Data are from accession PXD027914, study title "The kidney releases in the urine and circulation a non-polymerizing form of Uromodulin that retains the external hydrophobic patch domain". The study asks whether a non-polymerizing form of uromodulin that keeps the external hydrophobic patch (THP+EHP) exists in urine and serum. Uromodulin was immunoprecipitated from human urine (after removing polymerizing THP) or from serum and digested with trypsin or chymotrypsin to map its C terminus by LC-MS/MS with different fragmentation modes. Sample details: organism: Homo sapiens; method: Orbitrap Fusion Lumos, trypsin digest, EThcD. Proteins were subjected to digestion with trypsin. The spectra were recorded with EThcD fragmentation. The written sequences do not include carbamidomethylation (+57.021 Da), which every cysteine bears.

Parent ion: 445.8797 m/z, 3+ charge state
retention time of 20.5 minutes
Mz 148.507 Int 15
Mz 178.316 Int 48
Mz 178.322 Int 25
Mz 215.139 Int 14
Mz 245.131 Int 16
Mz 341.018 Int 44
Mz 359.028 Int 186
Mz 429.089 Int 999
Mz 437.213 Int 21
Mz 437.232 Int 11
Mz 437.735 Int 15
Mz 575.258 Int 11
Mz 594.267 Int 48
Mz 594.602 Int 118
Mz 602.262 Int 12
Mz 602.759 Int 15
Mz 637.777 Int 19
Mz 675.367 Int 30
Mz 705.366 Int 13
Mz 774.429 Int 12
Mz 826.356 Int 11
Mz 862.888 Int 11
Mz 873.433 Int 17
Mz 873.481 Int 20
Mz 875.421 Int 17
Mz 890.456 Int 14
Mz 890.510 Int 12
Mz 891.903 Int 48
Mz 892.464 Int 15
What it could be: {"DLDRDVAGEM(ox)AK": "60%", "none of these": "40%"}
Measured neutral mass: 1334.617 Da
Peak annotations: no ion series assigned